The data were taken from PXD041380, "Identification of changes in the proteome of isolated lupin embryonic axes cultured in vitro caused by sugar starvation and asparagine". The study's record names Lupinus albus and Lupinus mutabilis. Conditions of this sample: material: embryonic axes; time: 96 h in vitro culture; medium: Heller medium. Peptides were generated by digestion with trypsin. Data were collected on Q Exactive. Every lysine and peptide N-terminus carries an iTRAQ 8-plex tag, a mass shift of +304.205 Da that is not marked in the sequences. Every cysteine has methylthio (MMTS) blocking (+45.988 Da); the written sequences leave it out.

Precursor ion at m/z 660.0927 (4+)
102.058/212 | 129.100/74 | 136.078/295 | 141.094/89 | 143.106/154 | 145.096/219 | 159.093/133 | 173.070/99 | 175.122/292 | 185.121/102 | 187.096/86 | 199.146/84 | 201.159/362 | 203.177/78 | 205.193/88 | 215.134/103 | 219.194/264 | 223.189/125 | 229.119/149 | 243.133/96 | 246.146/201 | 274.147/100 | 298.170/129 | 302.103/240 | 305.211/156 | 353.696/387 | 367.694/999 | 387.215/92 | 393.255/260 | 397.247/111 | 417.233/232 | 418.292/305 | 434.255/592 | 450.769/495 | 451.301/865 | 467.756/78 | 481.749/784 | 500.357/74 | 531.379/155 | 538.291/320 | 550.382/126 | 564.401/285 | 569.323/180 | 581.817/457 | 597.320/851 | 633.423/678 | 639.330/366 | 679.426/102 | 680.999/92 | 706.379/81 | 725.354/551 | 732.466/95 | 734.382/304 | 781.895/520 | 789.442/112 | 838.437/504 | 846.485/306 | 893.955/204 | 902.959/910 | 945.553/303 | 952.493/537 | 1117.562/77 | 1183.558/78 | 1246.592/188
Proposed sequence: EYHVELLGDN(+0.98)FDDRELIVR
Confidence: 0.99
Close rivals: none close
PTMs: deamidation on N10; Elemental formula: C110[13C]7H181N30[15N]O38; Monoisotopic mass: 2636.3389 Da; Share of listed intensity explained: 58%; Order not shown by the fragments: G8-D9, F11-D12, R14-E15, L16-V18
Ions assigned: Imm-Y at 136.078; y1 at 175.122; int VE at 229.119; int EL at 243.133; whole tag at 305.211; b3^2+ at 367.694; y6^2+ at 393.255; b4^2+ at 417.233; b1 at 434.255; y7^2+ at 450.769; b5^2+ at 481.749; y4 at 500.357; b6^2+ at 538.291; a2 at 569.323; y9^2+ at 581.817; b2 at 597.320; y10^2+ at 639.330; a3 at 706.379; y12^2+ at 725.354; b3 at 734.382; y13^2+ at 781.895; y14^2+ at 838.437; y15-18^2+ at 893.955; y15^2+ at 902.959; y16^2+ at 952.493